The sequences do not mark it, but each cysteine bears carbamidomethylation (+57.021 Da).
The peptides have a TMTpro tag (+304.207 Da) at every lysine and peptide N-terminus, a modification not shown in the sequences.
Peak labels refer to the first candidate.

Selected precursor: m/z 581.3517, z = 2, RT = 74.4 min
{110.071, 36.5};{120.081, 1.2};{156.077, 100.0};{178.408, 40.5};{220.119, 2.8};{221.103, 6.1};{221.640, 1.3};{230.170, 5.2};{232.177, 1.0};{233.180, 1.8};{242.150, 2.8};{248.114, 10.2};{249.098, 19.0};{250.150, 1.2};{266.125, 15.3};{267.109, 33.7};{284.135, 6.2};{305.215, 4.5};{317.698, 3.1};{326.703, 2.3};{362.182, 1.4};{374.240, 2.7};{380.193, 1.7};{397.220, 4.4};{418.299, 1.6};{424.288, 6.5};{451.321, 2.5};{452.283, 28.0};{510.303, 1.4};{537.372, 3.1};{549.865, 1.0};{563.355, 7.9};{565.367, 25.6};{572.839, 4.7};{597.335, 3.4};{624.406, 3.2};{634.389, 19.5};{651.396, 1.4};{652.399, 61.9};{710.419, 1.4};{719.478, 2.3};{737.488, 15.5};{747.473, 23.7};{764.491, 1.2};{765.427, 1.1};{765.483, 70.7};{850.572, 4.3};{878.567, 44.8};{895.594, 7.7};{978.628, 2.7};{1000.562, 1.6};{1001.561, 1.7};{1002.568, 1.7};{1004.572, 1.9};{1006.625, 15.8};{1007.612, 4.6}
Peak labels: y1 at 156.077 | y2 at 284.135 | y3 at 397.220 | y4 at 510.303 | y5 at 597.335 | y6 at 710.419 | b1 at 452.283 | b2 at 565.367 | b3 at 652.399 | b4 at 765.483 | b5 at 878.567 | b6 at 1006.625 | y2-18 at 266.125 | y2-17 at 267.109 | y3-17 at 380.193 | b3-18 at 634.389 | b4-18 at 747.473 | a1 at 424.288 | a2 at 537.372 | a3 at 624.406 | a4 at 737.488 | a5 at 850.572 | a6 at 978.628 | parent-17^2 at 572.839 | int LQ at 242.150 | H immonium at 110.071 | F immonium at 120.081 | whole tag at 305.215
Peptide matches:
  FLSILQH (high)
Bond coverage: 6 of 6
Order taken from the database: none

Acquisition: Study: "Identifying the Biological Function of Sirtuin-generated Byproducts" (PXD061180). Sample species: Homo sapiens. Sample conditions: strain: HCT116; material: cell lysate; extract: soluble fraction after 48-58 °C heat gradient; multiplexed treatments: water control, O-acetyl-ADP-ribose, ADP-ribose, nicotinamide, NAD, AMP (1 mM each). The digest was prepared with trypsin. Instrument: Orbitrap Fusion Lumos; fragmentation: HCD.